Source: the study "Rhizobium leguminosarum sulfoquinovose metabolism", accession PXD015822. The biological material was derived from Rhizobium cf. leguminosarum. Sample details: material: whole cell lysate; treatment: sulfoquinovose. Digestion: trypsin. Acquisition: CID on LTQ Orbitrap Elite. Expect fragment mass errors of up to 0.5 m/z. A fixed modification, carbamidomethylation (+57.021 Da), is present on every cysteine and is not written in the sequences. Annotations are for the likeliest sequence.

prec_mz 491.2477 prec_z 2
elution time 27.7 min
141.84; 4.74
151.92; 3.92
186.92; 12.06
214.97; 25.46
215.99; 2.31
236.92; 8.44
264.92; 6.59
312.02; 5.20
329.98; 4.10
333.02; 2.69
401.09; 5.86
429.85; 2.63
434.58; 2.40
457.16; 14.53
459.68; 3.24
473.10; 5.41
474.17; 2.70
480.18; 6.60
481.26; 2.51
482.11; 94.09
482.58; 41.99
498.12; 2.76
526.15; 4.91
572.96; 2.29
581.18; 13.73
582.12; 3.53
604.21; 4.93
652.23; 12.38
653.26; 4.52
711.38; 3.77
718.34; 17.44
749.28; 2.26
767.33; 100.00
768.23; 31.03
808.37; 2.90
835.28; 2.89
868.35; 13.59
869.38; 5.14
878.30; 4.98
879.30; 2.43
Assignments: 333.02 = y3 | 480.18 = y4 | 581.18 = y5 | 652.23 = y6 | 767.33 = y7 | 868.35 = y8 | 434.58 = y8^2 | 214.97 = b2 | 329.98 = b3 | 401.09 = b4 | 835.28 = b8 | 749.28 = y7-H2O | 312.02 = b3-H2O | 186.92 = a2 | 482.11 = prec-H2O^2 | 481.26 = y4 isotope | 582.12 = y5 isotope | 653.26 = y6 isotope | 768.23 = y7 isotope | 869.38 = y8 isotope
Peptide candidates:
1. LTDATFADK (prob. 99%)
Chemical formula: C43H68N10O16; Calculated monoisotopic mass: 980.4815 Da; Error: -0.6 ppm; Intensity explained: 71%; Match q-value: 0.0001; Precursor neutral mass: 980.481 Da